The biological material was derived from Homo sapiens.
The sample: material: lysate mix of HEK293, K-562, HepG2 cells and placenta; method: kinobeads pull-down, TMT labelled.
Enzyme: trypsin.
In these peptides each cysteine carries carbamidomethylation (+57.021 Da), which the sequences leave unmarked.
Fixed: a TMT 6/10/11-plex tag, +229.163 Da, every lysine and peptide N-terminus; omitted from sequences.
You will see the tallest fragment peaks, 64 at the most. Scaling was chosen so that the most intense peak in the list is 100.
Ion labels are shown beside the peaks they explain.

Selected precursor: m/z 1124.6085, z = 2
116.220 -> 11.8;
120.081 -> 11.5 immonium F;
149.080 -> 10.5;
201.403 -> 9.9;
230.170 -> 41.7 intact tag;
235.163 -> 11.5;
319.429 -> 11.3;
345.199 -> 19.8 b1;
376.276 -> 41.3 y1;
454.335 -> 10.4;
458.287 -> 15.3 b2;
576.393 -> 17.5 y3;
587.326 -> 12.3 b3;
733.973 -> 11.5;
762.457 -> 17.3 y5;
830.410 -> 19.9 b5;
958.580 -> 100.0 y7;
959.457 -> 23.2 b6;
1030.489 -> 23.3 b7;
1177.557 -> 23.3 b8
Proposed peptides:
* DLEQDEAFIPVGESLK: almost certain
Modified residues: only the fixed ones; Molecular formula: C95[13C]8H164N20[15N]2O33; Error: -0.7 ppm; Bonds covered: 11 of 15; Protein: Bone morphogenetic protein receptor type-1A (BMPR1A, P36894); Residues: 192-207; Protein's organism: Homo sapiens; Precursor neutral mass: 2247.202 Da; Residues whose order the peaks leave open: Q4-D5, P10-V11, G12-E13, S14-L15